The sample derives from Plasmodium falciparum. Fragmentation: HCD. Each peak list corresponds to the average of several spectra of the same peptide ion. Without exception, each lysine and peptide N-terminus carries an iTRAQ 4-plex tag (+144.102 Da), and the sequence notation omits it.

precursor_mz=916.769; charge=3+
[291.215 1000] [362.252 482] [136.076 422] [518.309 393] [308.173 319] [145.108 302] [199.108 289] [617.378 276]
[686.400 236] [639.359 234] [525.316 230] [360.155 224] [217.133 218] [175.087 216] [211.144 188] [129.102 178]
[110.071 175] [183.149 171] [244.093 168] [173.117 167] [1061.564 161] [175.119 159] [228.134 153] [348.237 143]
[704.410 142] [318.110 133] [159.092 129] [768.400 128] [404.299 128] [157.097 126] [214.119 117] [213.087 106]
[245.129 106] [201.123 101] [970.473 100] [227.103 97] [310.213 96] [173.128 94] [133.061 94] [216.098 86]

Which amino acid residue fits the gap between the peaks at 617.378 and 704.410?
For a gap of 87.032, the match is serine (S), with residue mass 87.032.

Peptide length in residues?
It contains 20 residues.

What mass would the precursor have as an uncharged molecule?
Applying (m/z − 1.00728) × 3 yields 2747.285 Da.

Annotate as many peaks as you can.
y1 +K at 291.215 | y2 +A at 362.252 | y3 +Y at 525.316 | y4 +N at 639.359 | y5 +E at 768.400 | y6 +W[+15.9949] at 970.473 | b1 +Y at 308.173 | b3 +PI at 518.309 | b4 +V at 617.378 | b5 +S at 704.410 | b8 +IED at 1061.564 | y2-NH3^2+ at 173.117 | b5-H2O at 686.400 | int SI-CO at 173.128 | int PI-CO at 183.149 | int SI at 201.123 | int PI at 211.144 | int DP at 213.087 | int DQ-CO at 216.098 | int PF-CO at 217.133 | int DQ at 244.093 | int PF at 245.129 | int PIV at 310.213 | int DW[+15.9949] at 318.110 | int DPF at 360.155 | imm(Y) at 136.076 | imm(W) at 159.092 | whole tag at 145.108

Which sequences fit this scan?
YPIVSIEDPFDQDDW[+15.9949]ENYAK
Estimated confidence: 0.99

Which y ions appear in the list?
y1, y2, y3, y4, y5 and y6.